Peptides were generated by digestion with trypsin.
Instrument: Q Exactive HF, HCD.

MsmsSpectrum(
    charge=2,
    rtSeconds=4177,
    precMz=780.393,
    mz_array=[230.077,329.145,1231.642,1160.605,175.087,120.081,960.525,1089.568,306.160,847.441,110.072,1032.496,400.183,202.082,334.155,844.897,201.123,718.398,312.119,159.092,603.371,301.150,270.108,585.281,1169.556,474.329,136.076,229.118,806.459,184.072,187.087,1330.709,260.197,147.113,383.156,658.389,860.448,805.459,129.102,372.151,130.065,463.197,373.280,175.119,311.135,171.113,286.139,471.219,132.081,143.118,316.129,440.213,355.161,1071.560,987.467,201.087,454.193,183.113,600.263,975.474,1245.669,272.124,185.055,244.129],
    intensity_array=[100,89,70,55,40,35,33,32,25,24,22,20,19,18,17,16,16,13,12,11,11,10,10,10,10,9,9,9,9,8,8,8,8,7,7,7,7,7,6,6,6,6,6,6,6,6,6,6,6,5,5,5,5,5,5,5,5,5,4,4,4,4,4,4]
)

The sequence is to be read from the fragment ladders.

The precursor at m/z 780.393 with charge 2+ has a neutral mass of 1558.771 Da.

Beginning at water plus a proton (19.018), read the y ions from the C-terminus:
y1 147.113: +128.095 = K
y2 260.197: +113.084 = L/I
y3 373.280: +113.083 = L/I
y4 474.329: +101.049 = T
y5 603.371: +129.042 = E
y6 718.398: +115.027 = D
y7 847.441: +129.043 = E
y8 960.525: +113.084 = L/I
y9 1089.568: +129.043 = E
y10 1160.605: +71.037 = A
y11 1231.642: +71.037 = A
y12 1330.709: +99.067 = V
From the final y ion to the whole peptide (MH+): 229.07 = a gap that fits D + N (order open)

b ions read from the N-terminal end; the starting point is a proton (1.007):
b2 230.077: +229.070 = a gap that fits D + N (order open)
b3 329.145: +99.068 = V
b4 400.183: +71.038 = A
b5 471.219: +71.036 = A
b6 600.263: +129.044 = E

What the steps support is <gap 229.070>VAAELEDETLLK; they leave the rest open. L is written for L/I.

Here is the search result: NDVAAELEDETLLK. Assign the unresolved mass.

Gap 229.070 -> ND (229.070)
Whole peptide: calculated 1558.773 Da, measured 1558.771.

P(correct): 0.99
Peaks accounted for: y1-H2O (129.102), internal VA-CO (143.118), y1 (147.113), internal VA (171.113), internal AE (201.087), a2 (202.082), b2 (230.077), y2 (260.197), internal AAE (272.124), internal DVA (286.139), a3 (301.150), b3-H2O (311.135), b3-NH3 (312.119), b3 (329.145), y3 (373.280), b4-NH3 (383.156), b4 (400.183), b5-NH3 (454.193), b5 (471.219), y4 (474.329), b6 (600.263), y5 (603.371), y6 (718.398), y7 (847.441), y8 (960.525), y9-H2O (1071.560), y9 (1089.568), y10 (1160.605), y11 (1231.642), y12 (1330.709)